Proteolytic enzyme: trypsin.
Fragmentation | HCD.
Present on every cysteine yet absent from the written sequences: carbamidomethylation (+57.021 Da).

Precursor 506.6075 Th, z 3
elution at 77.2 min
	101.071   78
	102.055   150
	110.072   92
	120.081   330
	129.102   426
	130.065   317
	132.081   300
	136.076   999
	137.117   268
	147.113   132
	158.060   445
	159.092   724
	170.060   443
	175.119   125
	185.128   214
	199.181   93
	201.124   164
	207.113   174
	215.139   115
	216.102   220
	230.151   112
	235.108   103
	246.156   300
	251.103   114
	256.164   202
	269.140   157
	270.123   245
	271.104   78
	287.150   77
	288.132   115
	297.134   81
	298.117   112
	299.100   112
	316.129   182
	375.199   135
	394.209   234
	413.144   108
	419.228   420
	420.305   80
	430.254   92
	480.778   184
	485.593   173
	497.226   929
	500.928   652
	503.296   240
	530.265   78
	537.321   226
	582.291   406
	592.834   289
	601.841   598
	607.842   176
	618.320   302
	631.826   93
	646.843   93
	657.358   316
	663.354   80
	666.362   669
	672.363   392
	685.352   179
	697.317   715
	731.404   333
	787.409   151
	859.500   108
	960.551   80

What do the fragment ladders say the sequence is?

Precursor: m/z 506.6075; charge: 3+; neutral mass: 1516.801 Da.

Series: y; read from: C-terminus; start: water plus a proton (19.018):
y1 175.119: +156.101 = R
y2 246.156: +71.037 = A
y3 375.199: +129.043 = E
y4 503.296: +128.097 = K
y5 618.320: +115.024 = D
y6 731.404: +113.084 = L/I
y7 859.500: +128.096 = K
y8 960.551: +101.051 = T
Spacing between the final y ion and MH+: 557.26 = an unread stretch

Result: <gap 557.26>TKLDKEAR, incomplete where a mass is shown. L = Leu or Ile.

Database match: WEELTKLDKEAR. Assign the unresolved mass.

557.26: WEEL, 557.249 by calculation
Total: 1516.789 Da calculated, 1516.801 Da from the precursor.

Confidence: secure, 99%
Peaks accounted for:
Imm-W 159.092
y11++ 666.362
parent-NH3+++ 500.928
y10++ 601.841
y6 731.404
y11-H2O++ 657.358
y5 618.320
y2 246.156
y10-H2O++ 592.834
y4 503.296
y9++ 537.321
y8++ 480.778
b2 316.129
Imm-E 102.055
y3 375.199
y1 175.119
a2 288.132
b2-H2O 298.117
y7 859.500
y7++ 430.254
y8 960.551